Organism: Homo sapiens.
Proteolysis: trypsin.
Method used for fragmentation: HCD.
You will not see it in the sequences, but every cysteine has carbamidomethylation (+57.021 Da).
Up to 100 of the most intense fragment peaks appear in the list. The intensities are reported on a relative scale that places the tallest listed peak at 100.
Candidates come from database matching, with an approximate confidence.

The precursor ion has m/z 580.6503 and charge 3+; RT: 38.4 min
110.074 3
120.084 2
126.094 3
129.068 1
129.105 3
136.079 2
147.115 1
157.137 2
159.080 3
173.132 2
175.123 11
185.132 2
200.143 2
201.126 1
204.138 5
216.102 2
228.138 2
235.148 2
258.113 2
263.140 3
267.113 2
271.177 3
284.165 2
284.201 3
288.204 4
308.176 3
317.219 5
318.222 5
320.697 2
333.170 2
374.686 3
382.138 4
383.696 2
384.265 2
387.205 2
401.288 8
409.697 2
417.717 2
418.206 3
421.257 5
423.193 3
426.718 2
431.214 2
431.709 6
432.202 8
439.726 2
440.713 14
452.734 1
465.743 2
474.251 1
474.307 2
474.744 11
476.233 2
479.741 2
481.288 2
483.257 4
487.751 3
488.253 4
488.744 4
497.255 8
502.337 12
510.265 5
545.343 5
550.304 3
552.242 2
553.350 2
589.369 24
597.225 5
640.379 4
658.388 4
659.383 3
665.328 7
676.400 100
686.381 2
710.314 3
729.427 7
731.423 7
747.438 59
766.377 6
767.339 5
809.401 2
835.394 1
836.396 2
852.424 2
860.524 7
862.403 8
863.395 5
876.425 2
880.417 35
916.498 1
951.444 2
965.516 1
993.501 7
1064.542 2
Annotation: 288.204 y2, 401.288 y3, 502.337 y4, 589.369 y5, 676.400 y6, 747.438 y7, 860.524 y8, 284.201 b2, 421.257 b3, 550.304 b4, 665.328 b5, 333.170 b5(2+), 766.377 b6, 383.696 b6(2+), 880.417 b7, 440.713 b7(2+), 993.501 b8, 497.255 b8(2+), 1064.542 b9, 271.177 y2-NH3, 384.265 y3-NH3, 658.388 y6-H2O, 729.427 y7-H2O, 374.686 b6-H2O(2+), 862.403 b7-H2O, 863.395 b7-NH3, 431.709 b7-H2O(2+), 432.202 b7-NH3(2+), 488.253 b8-H2O(2+), 488.744 b8-NH3(2+), 852.424 a7, 382.138 internal HED, 110.074 immonium H
Peptide: (+42.01)-LKHEDTNLASSTLLR (0.50); alternatively (+42.01)-LKHEDTNLASSTIIR (0.50)
Leucine and isoleucine cannot be told apart here.
Observed mass: 1738.929 Da